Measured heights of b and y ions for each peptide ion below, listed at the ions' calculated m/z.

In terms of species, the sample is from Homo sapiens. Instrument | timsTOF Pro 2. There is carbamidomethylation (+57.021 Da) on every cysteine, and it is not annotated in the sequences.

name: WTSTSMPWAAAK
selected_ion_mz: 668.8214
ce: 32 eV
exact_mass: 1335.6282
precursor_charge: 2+
288.134 / 60 "b2"
289.187 / 31 "y3"
546.303 / 66 "y5"
643.356 / 43 "y6"
774.397 / 44 "y7"
861.429 / 8 "y8"
962.476 / 36 "y9"
1049.508 / 83 "y10"
1119.493 / 35 "b10"
1150.556 / 100 "y11"
1190.530 / 39 "b11"

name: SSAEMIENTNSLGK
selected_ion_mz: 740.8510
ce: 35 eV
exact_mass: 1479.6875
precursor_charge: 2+
404.250 / 62 "y4"
506.192 / 67 "b5"
619.276 / 12 "b6"
619.341 / 56 "y6"
733.384 / 90 "y7"
748.318 / 26 "b7"
862.427 / 100 "y8"
963.409 / 27 "b9"
975.511 / 75 "y9"
1077.452 / 43 "b10"
1106.551 / 84 "y10"
1164.484 / 14 "b11"
1235.594 / 45 "y11"

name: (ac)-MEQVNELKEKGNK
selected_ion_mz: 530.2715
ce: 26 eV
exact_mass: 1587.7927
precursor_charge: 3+
303.101 / 8 "b2"
318.177 / 7 "y3"
352.208 / 19 "y6²⁺"
431.159 / 18 "b3"
446.272 / 11 "y4"
473.272 / 22 "y8²⁺"
530.228 / 23 "b4"
530.293 / 30 "y9²⁺"
572.271 / 8 "b9²⁺"
575.315 / 6 "y5"
579.828 / 21 "y10²⁺"
643.857 / 49 "y11²⁺"
703.410 / 12 "y6"
708.378 / 100 "y12²⁺"
773.313 / 15 "b6"
816.494 / 14 "y7"
886.398 / 15 "b7"
945.536 / 4 "y8"
1059.579 / 14 "y9"
1158.648 / 8 "y10"

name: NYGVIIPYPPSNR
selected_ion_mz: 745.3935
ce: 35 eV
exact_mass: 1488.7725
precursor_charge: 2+
278.114 / 36 "b2"
335.135 / 46 "b3"
434.203 / 5 "b4"
473.247 / 10 "y4"
547.287 / 12 "b5"
570.299 / 38 "y5"
660.372 / 43 "b6"
733.363 / 27 "y6"
830.416 / 100 "y7"
920.488 / 22 "b8"
943.500 / 19 "y8"
1056.584 / 27 "y9"
1212.674 / 5 "y11"

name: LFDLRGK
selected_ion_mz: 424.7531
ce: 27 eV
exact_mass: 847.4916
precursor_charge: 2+
360.235 / 53 "y3"
376.187 / 47 "b3"
473.319 / 54 "y4"
588.346 / 100 "y5"
645.372 / 43 "b5"
735.415 / 100 "y6"

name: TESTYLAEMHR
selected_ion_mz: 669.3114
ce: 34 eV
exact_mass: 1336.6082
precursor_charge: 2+
443.218 / 81 "y3"
572.261 / 67 "y4"
582.241 / 79 "b5"
643.298 / 88 "y5"
695.325 / 84 "b6"
756.382 / 59 "y6"
919.445 / 70 "y7"
1020.493 / 28 "y8"
1107.525 / 100 "y9"

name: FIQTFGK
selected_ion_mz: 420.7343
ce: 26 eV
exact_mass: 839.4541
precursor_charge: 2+
261.160 / 20 "b2"
351.203 / 29 "y3"
389.218 / 11 "b3"
452.250 / 21 "y4"
490.266 / 11 "b4"
580.309 / 100 "y5"
693.393 / 37 "y6"
694.356 / 8 "b6"

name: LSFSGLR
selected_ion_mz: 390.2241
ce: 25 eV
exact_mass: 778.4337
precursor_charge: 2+
345.224 / 19 "y3"
432.257 / 39 "y4"
435.224 / 12 "b4"
492.245 / 7 "b5"
579.325 / 97 "y5"
666.357 / 100 "y6"

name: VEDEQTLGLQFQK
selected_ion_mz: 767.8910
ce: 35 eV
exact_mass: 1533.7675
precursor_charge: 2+
275.171 / 21 "y2"
344.145 / 20 "b3"
422.240 / 31 "y3"
473.188 / 23 "b4"
550.298 / 27 "y4"
601.246 / 24 "b5"
663.382 / 17 "y5"
702.294 / 12 "b6"
720.404 / 100 "y6"
815.378 / 21 "b7"
833.488 / 21 "y7"
872.400 / 16 "b8"
934.536 / 37 "y8"
985.484 / 10 "b9"
1062.594 / 14 "y9"
1113.542 / 5 "b10"
1191.637 / 18 "y10"
1260.611 / 5 "b11"
1306.664 / 12 "y11"
1388.669 / 5 "b12"

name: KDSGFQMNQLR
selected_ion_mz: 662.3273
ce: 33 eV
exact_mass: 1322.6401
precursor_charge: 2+
530.305 / 96 "y4"
535.251 / 100 "b5"
661.345 / 24 "y5"
663.310 / 80 "b6"
789.404 / 78 "y6"
794.350 / 48 "b7"
993.493 / 70 "y8"
1080.526 / 65 "y9"
1195.552 / 29 "y10"